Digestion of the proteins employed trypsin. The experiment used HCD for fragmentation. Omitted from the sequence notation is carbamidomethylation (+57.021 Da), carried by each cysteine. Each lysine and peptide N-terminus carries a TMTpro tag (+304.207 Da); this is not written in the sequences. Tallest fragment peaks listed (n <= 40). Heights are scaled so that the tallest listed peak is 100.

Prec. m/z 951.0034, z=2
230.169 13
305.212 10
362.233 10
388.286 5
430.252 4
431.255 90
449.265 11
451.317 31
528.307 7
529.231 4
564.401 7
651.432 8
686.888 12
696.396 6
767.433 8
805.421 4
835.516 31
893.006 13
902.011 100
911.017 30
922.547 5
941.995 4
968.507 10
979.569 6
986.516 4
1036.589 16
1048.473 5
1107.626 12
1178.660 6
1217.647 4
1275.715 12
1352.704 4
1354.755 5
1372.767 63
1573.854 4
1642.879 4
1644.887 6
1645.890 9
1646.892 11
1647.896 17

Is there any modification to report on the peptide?
Yes, the peptide is modified: phosphorylation on S2.

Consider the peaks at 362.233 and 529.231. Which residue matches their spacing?
The observed gap, 166.998, agrees with the residue mass of serine (S) with phosphorylation, 166.998.

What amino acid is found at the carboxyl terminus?
That is lysine (K).

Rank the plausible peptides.
1. GS(ph)PPAAGGSPSSLK (confidence 99%)

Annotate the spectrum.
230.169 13 ?
305.212 10 intact tag
362.233 10 b1
388.286 5 ?
430.252 4 ?
431.255 90 b2-H3PO4
449.265 11 ?
451.317 31 y1
528.307 7 b3-H3PO4
529.231 4 b2
564.401 7 y2
651.432 8 y3
686.888 12 y12^2
696.396 6 b5-H3PO4
767.433 8 b6-H3PO4
805.421 4 ?
835.516 31 y5
893.006 13 ?
902.011 100 prec-H3PO4^2
911.017 30 ?
922.547 5 y6
941.995 4 prec-H2O^2
968.507 10 b9-H3PO4
979.569 6 y7
986.516 4 ?
1036.589 16 y8
1048.473 5 b9-H2O
1107.626 12 y9
1178.660 6 y10
1217.647 4 ?
1275.715 12 y11
1352.704 4 b13-H3PO4
1354.755 5 y12-H2O
1372.767 63 y12
1573.854 4 ?
1642.879 4 ?
1644.887 6 ?
1645.890 9 ?
1646.892 11 ?
1647.896 17 ?

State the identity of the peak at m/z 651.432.
It is y3 at m/z 651.432: the last 3 residues (SLK), charge 1+.

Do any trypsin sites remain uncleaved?
Missed cleavages: none.

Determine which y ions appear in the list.
y1, y2, y3, y5, y6, y7, y8, y9, y10, y11 and y12.

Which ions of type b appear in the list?
b1 and b2.